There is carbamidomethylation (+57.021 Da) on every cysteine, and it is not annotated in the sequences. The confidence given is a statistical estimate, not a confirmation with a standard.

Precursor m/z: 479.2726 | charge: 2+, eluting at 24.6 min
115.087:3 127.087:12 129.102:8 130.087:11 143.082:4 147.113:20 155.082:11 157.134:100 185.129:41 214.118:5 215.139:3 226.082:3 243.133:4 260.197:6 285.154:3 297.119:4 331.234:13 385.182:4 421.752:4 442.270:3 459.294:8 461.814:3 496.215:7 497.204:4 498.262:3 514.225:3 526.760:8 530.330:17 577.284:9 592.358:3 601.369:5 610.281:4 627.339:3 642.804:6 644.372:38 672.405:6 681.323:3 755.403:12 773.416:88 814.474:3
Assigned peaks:
147.113	y1 +K
260.197	y2 +I
331.234	y3 +A
459.294	y4 +Q
530.330	y5 +A
644.372	y6 +N
773.416	y7 +E
185.129	b2 +AL
129.102	y1-H2O
130.087	y1-NH3
442.270	y4-NH3
755.403	y7-H2O
610.281	b6-NH3
681.323	b7-NH3
157.134	a2
215.139	internal LE-CO
243.133	internal LE
385.182	internal NAQA
Hits:
  ALENAQAIK	99%
Chemical formula: C41H72N12O14; Calculated monoisotopic mass: 956.5291 Da; Backbone bonds with an ion: 7 of 8; Source protein: NLR family member X1 (NLRX1, Q86UT6); Taxon: Homo sapiens; Measured neutral mass: 956.531 Da

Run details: Material from Homo sapiens was analysed. The peptide ions were fragmented by HCD.